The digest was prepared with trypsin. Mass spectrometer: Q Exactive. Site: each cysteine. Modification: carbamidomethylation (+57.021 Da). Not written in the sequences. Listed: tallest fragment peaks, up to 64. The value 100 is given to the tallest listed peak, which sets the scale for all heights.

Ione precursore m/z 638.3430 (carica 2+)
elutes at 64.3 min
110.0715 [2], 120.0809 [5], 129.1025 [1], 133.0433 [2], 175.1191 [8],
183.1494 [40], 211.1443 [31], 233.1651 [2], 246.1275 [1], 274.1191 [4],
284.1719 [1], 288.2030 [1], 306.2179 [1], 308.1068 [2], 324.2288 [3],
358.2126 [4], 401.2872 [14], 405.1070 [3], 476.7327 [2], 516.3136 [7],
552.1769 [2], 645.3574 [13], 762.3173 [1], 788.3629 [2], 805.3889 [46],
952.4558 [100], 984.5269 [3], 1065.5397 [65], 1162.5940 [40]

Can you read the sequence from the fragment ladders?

Given a precursor m/z of 638.3430 and a charge of 2+, the neutral mass equals 1274.671 Da.

y series (read from the C-terminus; start 19.018, water plus a proton):
y1 175.1191: +156.1013 = R
y2 288.2030: +113.0839 = L/I
y3 401.2872: +113.0842 = L/I
y4 516.3136: +115.0264 = D
y5 645.3574: +129.0438 = E
y6 805.3889: +160.0315 = C(+57.02)
y7 952.4558: +147.0669 = F
y8 1065.5397: +113.0839 = L/I
y9 1162.5940: +97.0543 = P
Intact peptide (MH+) less the final y ion: 113.08 = L/I

b ions read from the N-terminal end; the starting point is a proton (1.007):
b2 211.1443: +210.1370 = tentatively L/I + P, order unknown
b3 324.2288: +113.0845 = L/I

Sequence matched: LPLFCEDLIR (theoretical mass 1274.669 Da). The steps do not tell L from I, so the letters chosen there are not shown by the ladders.

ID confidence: near certain, 99%
Fragment ions: 175.1191 is y1 +R | 288.2030 is y2 +I | 401.2872 is y3 +L | 516.3136 is y4 +D | 645.3574 is y5 +E | 805.3889 is y6 +C | 952.4558 is y7 +F | 476.7327 is y7++ | 1065.5397 is y8 +L | 1162.5940 is y9 +P | 211.1443 is b2 +LP | 324.2288 is b3 +L | 788.3629 is y6-NH3 | 306.2179 is b3-H2O | 183.1494 is a2 | 308.1068 is FC internal | 358.2126 is PLF internal | 405.1070 is CED internal | 552.1769 is FCED internal | 762.3173 is PLFCED internal | 120.0809 is imm. F | 133.0433 is imm. C(cam)